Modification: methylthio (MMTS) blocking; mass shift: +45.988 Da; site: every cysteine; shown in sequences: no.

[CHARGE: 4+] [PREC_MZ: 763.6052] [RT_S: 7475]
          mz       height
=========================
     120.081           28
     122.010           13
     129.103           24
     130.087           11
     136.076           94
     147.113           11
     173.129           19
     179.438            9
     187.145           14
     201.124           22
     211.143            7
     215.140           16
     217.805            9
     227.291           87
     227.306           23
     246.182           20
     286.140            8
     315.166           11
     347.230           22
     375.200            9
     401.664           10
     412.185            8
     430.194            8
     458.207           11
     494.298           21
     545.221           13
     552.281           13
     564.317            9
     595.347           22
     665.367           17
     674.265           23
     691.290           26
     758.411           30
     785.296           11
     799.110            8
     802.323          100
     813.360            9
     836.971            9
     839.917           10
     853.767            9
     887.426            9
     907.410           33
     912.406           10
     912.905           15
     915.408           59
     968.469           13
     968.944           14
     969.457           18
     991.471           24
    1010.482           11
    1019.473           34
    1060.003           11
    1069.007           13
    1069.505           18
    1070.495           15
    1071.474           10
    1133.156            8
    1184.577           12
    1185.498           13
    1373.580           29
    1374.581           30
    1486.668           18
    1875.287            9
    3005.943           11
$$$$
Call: KADN[Deamidated]DEQIVTLAEHLSTDYCYTFTVK, probability 98%
Calculated monoisotopic mass: 3050.3889 Da
Error: +0.9 ppm
Neutral mass: 3050.392 Da
Identified fragments: 120.081 [immonium F] | 129.103 [y1-H2O] | 130.087 [y1-NH3] | 136.076 [immonium Y] | 147.113 [y1] | 173.129 [internal VT-CO] | 187.145 [internal TL-CO] | 201.124 [internal VT] | 215.140 [internal TL] | 246.182 [y2] | 315.166 [b3] | 347.230 [y3] | 401.664 [b7++] | 412.185 [b4-H2O] | 430.194 [b4] | 458.207 [b8++] | 494.298 [y4] | 545.221 [b5] | 595.347 [y5] | 674.265 [b6] | 758.411 [y6] | 785.296 [b7-NH3] | 802.323 [b7] | 839.917 [b15++] | 907.410 [y7] | 912.406 [y15++] | 912.905 [y15++ iso1] | 915.408 [b8] | 968.944 [y16++] | 991.471 [b18++] | 1019.473 [y17++] | 1060.003 [y18-H2O++] | 1069.007 [y18++] | 1069.505 [y18++ iso1] | 1185.498 [y9] | 1373.580 [y11] | 1374.581 [y11 iso1] | 1486.668 [y12]

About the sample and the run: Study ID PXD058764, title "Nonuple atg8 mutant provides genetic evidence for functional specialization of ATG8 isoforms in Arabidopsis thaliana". The analysed material came from Arabidopsis thaliana. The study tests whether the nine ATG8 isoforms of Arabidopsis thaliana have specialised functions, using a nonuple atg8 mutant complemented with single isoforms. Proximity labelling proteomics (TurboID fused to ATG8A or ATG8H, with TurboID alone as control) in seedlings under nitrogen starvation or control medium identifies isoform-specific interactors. Experimental condition: strain: Col-0; material: seedlings, 7-day-old; extract: streptavidin pull-down of biotinylated proteins, on-bead trypsin digest. The protein sample was treated with trypsin for digestion. The measurements used Orbitrap Exploris 480 as the mass spectrometer and HCD for fragmentation.